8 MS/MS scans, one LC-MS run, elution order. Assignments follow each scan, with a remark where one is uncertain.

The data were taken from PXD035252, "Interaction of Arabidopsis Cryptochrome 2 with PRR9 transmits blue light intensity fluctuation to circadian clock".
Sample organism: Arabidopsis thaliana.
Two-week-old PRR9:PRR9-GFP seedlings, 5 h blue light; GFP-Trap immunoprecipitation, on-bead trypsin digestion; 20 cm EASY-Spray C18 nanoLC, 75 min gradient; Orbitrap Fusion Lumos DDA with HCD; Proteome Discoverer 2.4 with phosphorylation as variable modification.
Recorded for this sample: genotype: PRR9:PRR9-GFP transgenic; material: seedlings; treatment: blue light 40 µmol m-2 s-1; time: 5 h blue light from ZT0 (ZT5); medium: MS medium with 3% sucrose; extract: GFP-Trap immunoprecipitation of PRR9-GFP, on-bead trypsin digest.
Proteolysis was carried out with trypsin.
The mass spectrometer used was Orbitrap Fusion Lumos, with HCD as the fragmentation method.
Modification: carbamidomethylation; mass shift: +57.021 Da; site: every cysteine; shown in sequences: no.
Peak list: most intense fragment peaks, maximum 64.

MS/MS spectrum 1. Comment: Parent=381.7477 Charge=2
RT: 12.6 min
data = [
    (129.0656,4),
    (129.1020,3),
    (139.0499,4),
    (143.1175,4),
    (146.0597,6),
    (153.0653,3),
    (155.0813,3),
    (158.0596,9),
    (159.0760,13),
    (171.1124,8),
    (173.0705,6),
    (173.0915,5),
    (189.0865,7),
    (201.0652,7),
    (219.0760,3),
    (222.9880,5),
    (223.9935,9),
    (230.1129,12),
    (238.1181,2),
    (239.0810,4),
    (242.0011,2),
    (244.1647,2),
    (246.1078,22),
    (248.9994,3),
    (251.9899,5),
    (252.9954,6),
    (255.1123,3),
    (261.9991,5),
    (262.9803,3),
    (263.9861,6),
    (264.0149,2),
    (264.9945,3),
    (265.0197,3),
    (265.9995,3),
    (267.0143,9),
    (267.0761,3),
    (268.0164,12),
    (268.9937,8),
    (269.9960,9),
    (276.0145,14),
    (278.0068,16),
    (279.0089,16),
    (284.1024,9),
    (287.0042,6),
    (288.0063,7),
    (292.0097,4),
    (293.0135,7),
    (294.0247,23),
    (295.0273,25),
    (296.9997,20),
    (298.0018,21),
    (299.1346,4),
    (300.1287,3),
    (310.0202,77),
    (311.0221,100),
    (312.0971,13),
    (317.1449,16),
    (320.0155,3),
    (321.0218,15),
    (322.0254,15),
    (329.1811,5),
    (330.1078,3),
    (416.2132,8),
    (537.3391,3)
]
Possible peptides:
  KPPPVPK: probable
Fragment ions:
| m/z | ion |
|---|---|
| 129.1020 | y_1-H2O |
| 244.1647 | y_2 |
| 537.3391 | y_5 |

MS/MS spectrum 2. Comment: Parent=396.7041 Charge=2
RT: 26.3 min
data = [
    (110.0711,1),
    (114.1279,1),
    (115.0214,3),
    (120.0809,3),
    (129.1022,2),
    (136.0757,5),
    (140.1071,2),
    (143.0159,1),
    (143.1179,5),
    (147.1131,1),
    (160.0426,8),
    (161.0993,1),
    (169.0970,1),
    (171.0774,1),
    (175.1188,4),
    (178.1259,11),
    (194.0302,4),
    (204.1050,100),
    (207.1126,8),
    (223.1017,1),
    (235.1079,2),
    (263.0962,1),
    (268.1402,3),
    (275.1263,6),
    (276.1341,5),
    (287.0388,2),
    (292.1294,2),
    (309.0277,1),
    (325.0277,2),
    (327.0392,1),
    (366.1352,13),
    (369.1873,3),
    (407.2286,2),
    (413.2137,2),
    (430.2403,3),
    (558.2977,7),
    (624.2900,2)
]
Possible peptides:
  SFGAPGTR: probable
Fragment ions:
| m/z | ion |
|---|---|
| 120.0809 | imm F |
| 175.1188 | y_1 |
| 207.1126 | a_2 |
| 235.1079 | b_2 |
| 292.1294 | b_3 |
| 413.2137 | y_4-NH3 |
| 430.2403 | y_4 |
| 558.2977 | y_6 |

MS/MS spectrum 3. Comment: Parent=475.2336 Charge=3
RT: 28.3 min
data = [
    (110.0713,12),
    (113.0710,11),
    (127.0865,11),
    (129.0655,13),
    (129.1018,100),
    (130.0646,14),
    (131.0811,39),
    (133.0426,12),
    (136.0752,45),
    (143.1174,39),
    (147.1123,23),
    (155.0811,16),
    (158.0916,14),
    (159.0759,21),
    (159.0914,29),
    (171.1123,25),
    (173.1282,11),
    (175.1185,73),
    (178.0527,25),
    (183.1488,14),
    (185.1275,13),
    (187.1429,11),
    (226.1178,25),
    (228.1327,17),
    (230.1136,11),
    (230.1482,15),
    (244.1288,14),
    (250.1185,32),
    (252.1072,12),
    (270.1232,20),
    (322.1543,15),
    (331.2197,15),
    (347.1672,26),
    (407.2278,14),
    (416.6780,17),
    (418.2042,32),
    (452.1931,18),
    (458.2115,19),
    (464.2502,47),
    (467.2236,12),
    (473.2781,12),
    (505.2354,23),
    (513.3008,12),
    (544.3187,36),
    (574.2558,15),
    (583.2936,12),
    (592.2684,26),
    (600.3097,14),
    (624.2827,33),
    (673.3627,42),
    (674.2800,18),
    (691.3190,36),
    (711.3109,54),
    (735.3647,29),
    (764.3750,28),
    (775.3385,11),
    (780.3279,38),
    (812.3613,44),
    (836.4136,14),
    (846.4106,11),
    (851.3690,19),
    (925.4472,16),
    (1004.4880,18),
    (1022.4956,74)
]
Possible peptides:
  ASDKPLTSCGPYK: confident
Fragment ions:
| m/z | ion |
|---|---|
| 129.1018 | y_1-H2O |
| 131.0811 | a_2 |
| 133.0426 | imm C(cam) |
| 136.0752 | imm Y |
| 147.1123 | y_1 |
| 159.0759 | b_2 |
| 407.2278 | y_3 |
| 464.2502 | y_4 |
| 624.2827 | y_5 |
| 711.3109 | y_6 |
| 812.3613 | y_7 |
| 925.4472 | y_8 |
| 1004.4880 | y_9-H2O |
| 1022.4956 | y_9 |

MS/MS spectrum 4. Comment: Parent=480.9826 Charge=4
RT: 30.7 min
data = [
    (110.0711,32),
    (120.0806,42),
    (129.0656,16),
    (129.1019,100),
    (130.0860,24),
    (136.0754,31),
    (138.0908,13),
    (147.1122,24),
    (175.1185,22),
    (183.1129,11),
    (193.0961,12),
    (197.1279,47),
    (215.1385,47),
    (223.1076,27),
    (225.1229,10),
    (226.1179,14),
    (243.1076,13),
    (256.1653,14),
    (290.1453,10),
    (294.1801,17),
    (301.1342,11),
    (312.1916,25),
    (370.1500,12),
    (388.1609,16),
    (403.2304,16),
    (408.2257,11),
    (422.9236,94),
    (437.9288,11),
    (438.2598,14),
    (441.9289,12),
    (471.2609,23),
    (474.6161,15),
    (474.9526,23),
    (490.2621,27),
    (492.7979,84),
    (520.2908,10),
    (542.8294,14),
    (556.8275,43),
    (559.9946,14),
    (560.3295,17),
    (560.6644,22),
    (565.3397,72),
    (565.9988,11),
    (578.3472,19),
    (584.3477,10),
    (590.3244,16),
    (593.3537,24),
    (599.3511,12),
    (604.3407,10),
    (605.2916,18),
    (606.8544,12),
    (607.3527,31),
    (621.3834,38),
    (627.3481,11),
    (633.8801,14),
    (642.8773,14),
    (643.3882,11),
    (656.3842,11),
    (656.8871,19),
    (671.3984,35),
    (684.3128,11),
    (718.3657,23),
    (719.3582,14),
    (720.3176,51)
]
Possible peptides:
  SYHPDVNKDAGAEDKFK: probable
Fragment ions:
| m/z | ion |
|---|---|
| 110.0711 | imm H |
| 120.0806 | imm F |
| 129.1019 | y_1-H2O |
| 130.0860 | y_1-NH3 |
| 136.0754 | imm Y |
| 147.1122 | y_1 |
| 223.1076 | a_2 |
| 243.1076 | b_4^2+ |
| 294.1801 | y_2 |
| 370.1500 | b_3-H2O |
| 388.1609 | b_3 |
| 719.3582 | y_6-H2O |

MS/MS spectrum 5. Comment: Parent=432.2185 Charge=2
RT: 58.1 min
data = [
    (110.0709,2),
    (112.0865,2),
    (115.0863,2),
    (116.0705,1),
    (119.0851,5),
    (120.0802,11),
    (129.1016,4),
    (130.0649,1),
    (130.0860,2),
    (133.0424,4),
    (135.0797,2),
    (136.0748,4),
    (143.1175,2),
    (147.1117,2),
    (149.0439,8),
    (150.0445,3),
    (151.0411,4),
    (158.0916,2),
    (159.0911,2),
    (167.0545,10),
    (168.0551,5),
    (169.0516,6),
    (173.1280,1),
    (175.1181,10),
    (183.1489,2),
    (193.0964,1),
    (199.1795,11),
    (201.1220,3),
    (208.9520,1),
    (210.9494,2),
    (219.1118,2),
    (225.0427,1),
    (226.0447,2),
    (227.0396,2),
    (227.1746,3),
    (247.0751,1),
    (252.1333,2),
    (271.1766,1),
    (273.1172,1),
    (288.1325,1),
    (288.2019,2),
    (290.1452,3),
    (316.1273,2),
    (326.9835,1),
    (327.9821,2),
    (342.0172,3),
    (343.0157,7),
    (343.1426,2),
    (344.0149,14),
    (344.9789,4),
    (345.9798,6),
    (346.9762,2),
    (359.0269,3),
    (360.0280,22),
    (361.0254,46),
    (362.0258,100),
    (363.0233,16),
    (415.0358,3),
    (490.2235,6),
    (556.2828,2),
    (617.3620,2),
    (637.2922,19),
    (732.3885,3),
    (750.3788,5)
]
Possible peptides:
  MDISELR: possible
  MDLLSER: unlikely
The fragments do not clearly separate these candidates.
Fragment ions, taking the likeliest candidate:
| m/z | ion |
|---|---|
| 112.0865 | imm R-NH3 |
| 158.0916 | y_1-NH3 |
| 175.1181 | y_1 |
| 247.0751 | b_2 |
| 271.1766 | y_2-NH3 |
| 288.2019 | y_2 |
| 617.3620 | y_5 |
| 732.3885 | y_6 |

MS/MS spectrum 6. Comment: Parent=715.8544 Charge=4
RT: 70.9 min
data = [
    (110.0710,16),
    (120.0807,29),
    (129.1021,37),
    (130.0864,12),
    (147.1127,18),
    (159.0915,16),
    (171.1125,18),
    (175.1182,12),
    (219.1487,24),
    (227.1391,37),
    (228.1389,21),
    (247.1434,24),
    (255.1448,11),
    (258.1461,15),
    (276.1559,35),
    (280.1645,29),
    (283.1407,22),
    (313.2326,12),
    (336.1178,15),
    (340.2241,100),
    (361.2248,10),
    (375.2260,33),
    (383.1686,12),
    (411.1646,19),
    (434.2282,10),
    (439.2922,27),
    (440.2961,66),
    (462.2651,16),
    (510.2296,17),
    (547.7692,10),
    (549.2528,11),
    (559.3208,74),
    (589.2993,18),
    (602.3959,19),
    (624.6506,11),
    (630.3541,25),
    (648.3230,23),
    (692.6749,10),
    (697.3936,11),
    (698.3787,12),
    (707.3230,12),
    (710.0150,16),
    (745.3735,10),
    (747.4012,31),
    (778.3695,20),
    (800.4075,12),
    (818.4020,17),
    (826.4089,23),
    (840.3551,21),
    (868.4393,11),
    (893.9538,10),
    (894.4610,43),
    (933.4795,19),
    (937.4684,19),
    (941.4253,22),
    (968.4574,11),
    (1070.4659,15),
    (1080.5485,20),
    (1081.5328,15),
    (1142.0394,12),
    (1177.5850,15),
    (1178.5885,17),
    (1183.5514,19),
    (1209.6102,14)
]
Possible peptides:
  IGIAHSPAWFEPHDLKDSNDAPTVSR: probable
Fragment ions:
| m/z | ion |
|---|---|
| 110.0710 | imm H |
| 120.0807 | imm F |
| 159.0915 | imm W |
| 171.1125 | b_2 |
| 175.1182 | y_1 |
| 280.1645 | y_5^2+ |
| 361.2248 | y_3 |
| 462.2651 | y_4 |
| 559.3208 | y_5 |
| 630.3541 | y_6 |
| 745.3735 | y_7 |
| 747.4012 | b_8 |
| 826.4089 | y_15^2+ |
| 933.4795 | b_9 |
| 1080.5485 | b_10 |
| 1209.6102 | b_11 |

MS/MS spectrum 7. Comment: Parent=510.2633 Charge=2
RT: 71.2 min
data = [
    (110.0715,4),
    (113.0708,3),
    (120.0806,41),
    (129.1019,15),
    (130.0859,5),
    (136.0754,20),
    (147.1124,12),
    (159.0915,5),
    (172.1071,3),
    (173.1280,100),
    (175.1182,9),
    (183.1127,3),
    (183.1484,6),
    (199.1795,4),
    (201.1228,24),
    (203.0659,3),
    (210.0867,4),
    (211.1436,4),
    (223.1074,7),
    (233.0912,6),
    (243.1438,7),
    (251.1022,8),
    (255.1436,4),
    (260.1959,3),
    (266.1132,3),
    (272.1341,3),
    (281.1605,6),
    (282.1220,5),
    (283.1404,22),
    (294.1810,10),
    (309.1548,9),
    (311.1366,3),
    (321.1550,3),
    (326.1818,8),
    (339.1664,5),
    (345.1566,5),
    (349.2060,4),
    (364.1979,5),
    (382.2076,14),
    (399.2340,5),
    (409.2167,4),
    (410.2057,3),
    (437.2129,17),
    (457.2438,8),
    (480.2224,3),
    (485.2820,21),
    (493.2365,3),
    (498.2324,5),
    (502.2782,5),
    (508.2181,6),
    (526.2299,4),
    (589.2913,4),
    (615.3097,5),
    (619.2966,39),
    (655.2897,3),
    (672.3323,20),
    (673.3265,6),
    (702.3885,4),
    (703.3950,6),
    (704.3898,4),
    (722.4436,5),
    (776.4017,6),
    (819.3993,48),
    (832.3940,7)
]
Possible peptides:
  TVFGGTYFK: confident
Fragment ions:
| m/z | ion |
|---|---|
| 120.0806 | imm F |
| 129.1019 | y_1-H2O |
| 130.0859 | y_1-NH3 |
| 136.0754 | imm Y |
| 147.1124 | y_1 |
| 173.1280 | a_2 |
| 183.1127 | b_2-H2O |
| 201.1228 | b_2 |
| 294.1810 | y_2 |
| 311.1366 | YF internal |
| 410.2057 | y_7^2+ |
| 457.2438 | y_3 |
| 615.3097 | y_5 |
| 672.3323 | y_6 |
| 819.3993 | y_7 |

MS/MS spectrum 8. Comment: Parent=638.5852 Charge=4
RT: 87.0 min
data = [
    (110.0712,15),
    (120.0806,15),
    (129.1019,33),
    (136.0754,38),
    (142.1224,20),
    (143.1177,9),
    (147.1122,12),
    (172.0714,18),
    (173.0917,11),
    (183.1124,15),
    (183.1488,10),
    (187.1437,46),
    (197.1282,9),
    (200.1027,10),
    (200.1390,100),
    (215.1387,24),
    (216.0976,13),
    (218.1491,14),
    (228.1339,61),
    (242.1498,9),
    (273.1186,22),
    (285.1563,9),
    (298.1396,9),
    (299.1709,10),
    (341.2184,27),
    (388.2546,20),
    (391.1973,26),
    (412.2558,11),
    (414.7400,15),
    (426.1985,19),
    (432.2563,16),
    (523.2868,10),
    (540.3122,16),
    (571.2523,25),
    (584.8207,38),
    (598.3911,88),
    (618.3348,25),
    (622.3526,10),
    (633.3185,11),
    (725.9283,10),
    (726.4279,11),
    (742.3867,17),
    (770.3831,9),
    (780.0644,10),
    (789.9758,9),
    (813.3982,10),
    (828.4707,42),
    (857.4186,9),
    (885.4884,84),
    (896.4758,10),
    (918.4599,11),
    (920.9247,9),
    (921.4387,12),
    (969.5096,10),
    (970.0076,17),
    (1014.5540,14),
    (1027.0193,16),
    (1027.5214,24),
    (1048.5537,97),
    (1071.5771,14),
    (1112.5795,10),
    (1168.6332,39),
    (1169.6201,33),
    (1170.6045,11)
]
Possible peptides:
  ITNGLDFEDKLHPGGPFDPLGLAK: probable
Fragment ions:
| m/z | ion |
|---|---|
| 110.0712 | imm H |
| 120.0806 | imm F |
| 129.1019 | y_1-H2O |
| 147.1122 | y_1 |
| 187.1437 | a_2 |
| 197.1282 | b_2-H2O |
| 200.1390 | y_2-H2O |
| 215.1387 | b_2 |
| 218.1491 | y_2 |
| 242.1498 | GLA internal |
| 273.1186 | TNG internal |
| 285.1563 | NGL internal |
| 388.2546 | y_4 |
| 571.2523 | PGGPFD internal |
| 584.8207 | y_12^2+ |
| 598.3911 | y_6 |
| 969.5096 | y_18^2+ |
| 970.0076 | y_18^2+ isotope |
| 1014.5540 | y_10 |
| 1027.0193 | y_19^2+ |
| 1027.5214 | y_19^2+ isotope |
| 1071.5771 | y_11 |
| 1168.6332 | y_12 |